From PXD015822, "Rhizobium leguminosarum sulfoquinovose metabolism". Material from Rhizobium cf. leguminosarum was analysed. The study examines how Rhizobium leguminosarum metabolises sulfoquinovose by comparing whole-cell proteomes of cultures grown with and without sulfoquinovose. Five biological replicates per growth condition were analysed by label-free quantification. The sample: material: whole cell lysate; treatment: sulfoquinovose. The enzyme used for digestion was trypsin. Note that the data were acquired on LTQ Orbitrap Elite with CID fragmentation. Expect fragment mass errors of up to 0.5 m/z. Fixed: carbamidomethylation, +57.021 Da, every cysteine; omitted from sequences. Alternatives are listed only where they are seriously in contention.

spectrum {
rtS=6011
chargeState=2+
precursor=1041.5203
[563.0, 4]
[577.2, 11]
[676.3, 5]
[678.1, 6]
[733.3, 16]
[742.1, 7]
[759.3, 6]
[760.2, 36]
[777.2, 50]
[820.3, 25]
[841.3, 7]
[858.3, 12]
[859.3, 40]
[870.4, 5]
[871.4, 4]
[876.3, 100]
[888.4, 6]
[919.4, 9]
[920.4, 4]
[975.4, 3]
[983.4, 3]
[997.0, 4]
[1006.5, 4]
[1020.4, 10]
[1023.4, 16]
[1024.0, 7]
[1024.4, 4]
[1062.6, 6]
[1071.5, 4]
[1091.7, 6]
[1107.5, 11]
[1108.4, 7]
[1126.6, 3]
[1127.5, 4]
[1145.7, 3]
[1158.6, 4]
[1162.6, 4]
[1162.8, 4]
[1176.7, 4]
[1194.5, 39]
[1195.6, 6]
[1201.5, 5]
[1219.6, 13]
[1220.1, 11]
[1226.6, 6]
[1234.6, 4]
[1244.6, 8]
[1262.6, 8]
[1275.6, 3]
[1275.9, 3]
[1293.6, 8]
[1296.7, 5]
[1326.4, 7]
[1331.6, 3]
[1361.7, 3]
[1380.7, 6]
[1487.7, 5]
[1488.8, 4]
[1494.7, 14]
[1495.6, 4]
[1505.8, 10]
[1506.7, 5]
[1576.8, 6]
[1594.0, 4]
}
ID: FLDIVNSVSSTVSGVADDTR
Estimated confidence: moderate
Other contenders: FLDIVNSVSSTVSGVTDDAR [very weak]
Labelled peaks, assuming the first: 1194.5 -> y12 | 820.3 -> y8 | 733.3 -> y7 | 1494.7 -> y15 | 577.2 -> y5 | 1107.5 -> y11 | 1020.4 -> y10 | 1505.8 -> b15 | 919.4 -> y9 | 1293.6 -> y13 | 1262.6 -> b12 | 1244.6 -> b12-H2O | 1108.4 -> y11 iso1 | 888.4 -> b8 | 1380.7 -> y14 | 1062.6 -> b10 | 1195.6 -> y12 iso1 | 1576.8 -> b16 | 1487.7 -> b15-H2O | 676.3 -> y6 | 870.4 -> b8-H2O | 1506.7 -> b15 iso1 | 1234.6 -> a12 | 920.4 -> y9 iso1 | 1495.6 -> y15 iso1 | 1331.6 -> b13-H2O | 975.4 -> b9 | 1275.6 -> y13-H2O